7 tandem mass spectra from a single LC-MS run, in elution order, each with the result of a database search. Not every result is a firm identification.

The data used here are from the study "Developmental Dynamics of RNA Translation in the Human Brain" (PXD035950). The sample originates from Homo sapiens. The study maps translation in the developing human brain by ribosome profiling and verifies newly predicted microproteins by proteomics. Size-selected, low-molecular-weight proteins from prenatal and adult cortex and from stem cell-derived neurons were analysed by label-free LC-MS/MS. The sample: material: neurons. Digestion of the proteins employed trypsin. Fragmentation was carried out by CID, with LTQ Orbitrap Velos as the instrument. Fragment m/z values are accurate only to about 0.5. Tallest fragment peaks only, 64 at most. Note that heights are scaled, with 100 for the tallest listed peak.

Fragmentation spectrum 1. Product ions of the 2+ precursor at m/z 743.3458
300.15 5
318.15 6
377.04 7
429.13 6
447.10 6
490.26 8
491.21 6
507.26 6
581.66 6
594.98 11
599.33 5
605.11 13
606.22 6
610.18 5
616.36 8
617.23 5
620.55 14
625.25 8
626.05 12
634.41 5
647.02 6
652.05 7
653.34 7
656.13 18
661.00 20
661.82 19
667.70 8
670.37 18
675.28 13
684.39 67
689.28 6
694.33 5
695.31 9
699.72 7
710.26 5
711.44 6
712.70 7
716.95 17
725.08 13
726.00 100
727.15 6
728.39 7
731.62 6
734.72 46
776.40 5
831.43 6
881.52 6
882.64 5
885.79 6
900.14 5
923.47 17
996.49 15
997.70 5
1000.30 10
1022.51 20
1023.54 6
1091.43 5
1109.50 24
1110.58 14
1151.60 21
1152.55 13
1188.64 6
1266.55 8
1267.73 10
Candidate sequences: {"VFDKDGNGYISAAE": 0.99}
Protein's organism: Homo sapiens
Residues whose order the peaks leave open: V1-F2, D3-D5, G6-N7, Y9-I10, S11-A12, A13-E14
Matched peaks: y4 377.04; y12(2+) 620.55; y6 653.34; y7 710.26; parent-H2O(2+) 734.72; b7 776.40; y9 881.52; b9 or y10 996.49; b10-H2O 1091.43; b10 1109.50; b10 isotope 1110.58; b12 1267.73

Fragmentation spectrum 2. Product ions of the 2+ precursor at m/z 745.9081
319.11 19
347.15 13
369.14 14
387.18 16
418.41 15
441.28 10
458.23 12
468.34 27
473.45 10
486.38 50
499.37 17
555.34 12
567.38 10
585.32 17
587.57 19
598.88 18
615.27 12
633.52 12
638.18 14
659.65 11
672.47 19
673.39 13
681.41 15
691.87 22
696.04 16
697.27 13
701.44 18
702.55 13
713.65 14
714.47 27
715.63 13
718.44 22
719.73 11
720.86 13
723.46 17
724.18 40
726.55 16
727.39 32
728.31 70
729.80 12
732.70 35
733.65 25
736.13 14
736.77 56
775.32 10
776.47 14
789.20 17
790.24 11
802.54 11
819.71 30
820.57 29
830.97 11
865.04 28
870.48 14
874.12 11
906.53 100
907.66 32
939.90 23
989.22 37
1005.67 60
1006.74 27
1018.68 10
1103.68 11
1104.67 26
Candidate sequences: {"VSEAVVSSVNTVATK": 0.99}
Protein's organism: Homo sapiens
Residues whose order the peaks leave open: V1-A4, N10-T11, A13-K15
Matched peaks: y3 319.11; b4-H2O 369.14; b4 387.18; y4 418.41; b5-H2O 468.34; b5 486.38; b6-H2O 567.38; b6 585.32; y6 633.52; b7 672.47; y7 732.70; parent-H2O(2+) 736.77; y8-NH3 802.54; y8 819.71; y9 906.53; y9 isotope 907.66; y10 1005.67; y10 isotope 1006.74; y11 1104.67

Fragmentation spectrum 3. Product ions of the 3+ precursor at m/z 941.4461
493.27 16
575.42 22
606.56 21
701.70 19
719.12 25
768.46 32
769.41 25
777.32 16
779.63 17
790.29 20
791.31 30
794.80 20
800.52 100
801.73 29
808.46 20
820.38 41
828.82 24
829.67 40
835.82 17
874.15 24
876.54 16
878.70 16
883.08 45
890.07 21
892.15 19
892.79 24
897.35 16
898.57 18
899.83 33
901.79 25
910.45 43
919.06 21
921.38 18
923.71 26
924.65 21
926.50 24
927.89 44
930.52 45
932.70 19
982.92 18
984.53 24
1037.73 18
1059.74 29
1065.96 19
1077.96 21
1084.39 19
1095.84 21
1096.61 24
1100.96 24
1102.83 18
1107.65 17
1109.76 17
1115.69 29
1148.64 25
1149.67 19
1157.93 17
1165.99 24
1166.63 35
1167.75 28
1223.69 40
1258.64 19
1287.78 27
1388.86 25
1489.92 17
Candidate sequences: {"HTGPGILSM(+15.99)ANAGPNTN(+0.98)GSQFFIC(+71.04)TAK": 0.45, "something else": 0.55}
Matched peaks: y4 493.27; y5 606.56; b16(2+) 768.46; y14(2+) 800.52; b9 910.45; y17(2+) 921.38; y9 1115.69; b12-H2O 1148.64; b23(2+) 1165.99; b12 1166.63; b12 isotope 1167.75; b13 1223.69; y11 1287.78; y12 1388.86

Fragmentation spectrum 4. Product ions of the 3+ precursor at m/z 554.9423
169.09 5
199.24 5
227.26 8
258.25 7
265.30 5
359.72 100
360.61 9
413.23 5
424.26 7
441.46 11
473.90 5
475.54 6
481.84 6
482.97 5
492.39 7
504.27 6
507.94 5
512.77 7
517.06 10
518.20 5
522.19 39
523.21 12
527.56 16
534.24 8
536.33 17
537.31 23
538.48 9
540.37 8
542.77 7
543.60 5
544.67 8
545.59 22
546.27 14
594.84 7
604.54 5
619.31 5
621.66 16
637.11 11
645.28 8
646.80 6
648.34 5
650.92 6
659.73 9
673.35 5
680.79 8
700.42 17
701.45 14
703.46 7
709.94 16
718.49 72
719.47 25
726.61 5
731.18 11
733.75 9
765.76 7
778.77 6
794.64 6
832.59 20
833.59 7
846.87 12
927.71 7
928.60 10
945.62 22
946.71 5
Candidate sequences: {"AWNTEDDLPVYLAR": 0.99}
Protein's organism: Homo sapiens
Residues whose order the peaks leave open: A1-W2, T4-D7, V10-R14
Matched peaks: b2 258.25; b9(2+) 522.19; y5-NH3 604.54; y5 621.66; y11(2+) 646.80; y6 718.49; y6 isotope 719.47; b7 832.59; b7 isotope 833.59; b8 945.62

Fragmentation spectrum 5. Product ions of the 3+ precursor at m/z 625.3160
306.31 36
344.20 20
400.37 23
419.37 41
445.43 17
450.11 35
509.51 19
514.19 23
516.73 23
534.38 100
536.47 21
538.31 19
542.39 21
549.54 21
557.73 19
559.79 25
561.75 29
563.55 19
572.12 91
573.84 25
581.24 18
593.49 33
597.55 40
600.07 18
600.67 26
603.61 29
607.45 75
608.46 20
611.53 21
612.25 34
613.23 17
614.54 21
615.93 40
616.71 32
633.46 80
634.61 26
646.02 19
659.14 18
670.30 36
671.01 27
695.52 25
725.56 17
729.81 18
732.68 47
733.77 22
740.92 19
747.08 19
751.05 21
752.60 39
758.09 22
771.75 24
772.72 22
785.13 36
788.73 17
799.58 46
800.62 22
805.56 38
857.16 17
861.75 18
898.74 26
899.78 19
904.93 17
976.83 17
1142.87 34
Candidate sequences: {"LQQTQAQ(+0.98)VDEVVDIMR": 0.85, "LQ(+0.98)QTQAQVDEVVDIMR": 0.05}
The doubt is over which residue is modified.
Protein's organism: Homo sapiens
Residues whose order the peaks leave open: L1-Q7, D9-E10, M15-R16
Matched peaks, taking the likeliest candidate: y2 306.31; y3 419.37; b8(2+) 450.11; y4 534.38; y9(2+) 538.31; b10(2+) 572.12; y5 633.46; y5 isotope 634.61; b12(2+) 671.01; y6 732.68; y6 isotope 733.77; b14(2+) 785.13; b7 799.58; b7 isotope 800.62; b8 898.74

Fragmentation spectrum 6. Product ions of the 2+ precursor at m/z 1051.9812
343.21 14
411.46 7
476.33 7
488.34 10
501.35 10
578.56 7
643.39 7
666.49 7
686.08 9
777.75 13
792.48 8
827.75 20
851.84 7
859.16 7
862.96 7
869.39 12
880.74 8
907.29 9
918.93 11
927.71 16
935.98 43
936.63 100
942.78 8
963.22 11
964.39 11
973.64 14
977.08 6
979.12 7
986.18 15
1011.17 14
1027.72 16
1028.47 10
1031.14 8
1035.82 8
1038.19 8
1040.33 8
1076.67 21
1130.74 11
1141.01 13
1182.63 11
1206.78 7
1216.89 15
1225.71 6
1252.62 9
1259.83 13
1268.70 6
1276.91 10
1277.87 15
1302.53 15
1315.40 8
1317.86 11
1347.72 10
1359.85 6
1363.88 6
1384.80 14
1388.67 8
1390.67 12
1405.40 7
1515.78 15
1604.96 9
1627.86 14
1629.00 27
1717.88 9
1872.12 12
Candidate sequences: {"SLGQNPTEAELQDMINEVD": 0.85, "something else": 0.15}
Protein's organism: Homo sapiens
Residues whose order the peaks leave open: S1-Q4, N5-E8, A9-E10, D13-I15, N16-D19
Matched peaks: y4 476.33; b8 827.75; b9-H2O 880.74; b10 1027.72; y9 1076.67; b11 1141.01; y11-NH3 1259.83; b12 1268.70; y11 1276.91; b15 1627.86; y15 1717.88

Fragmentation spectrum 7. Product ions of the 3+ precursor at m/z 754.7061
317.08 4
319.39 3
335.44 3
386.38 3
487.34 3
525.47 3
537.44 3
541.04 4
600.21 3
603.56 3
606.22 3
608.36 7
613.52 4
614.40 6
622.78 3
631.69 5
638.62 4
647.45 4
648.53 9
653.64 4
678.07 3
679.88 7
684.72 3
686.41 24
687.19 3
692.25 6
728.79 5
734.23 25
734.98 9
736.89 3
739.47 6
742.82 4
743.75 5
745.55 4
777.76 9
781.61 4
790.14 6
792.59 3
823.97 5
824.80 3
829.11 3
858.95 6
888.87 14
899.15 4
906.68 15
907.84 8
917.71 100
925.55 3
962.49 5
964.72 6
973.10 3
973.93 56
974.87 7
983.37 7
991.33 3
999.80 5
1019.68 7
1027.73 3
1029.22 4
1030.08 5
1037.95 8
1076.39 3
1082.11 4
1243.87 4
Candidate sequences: {"TSQIGESFEEILEETVISTK and a sodium ion in place of a proton (+21.982 Da), position not fixed by the fragments": 0.90}
Protein's organism: Homo sapiens
Matched peaks: y3 335.44; b5 487.34; y6 648.53; y7 777.76; y15(2+) 888.87; y8 906.68; y8 isotope 907.84; y17(2+) 973.93; y9 1019.68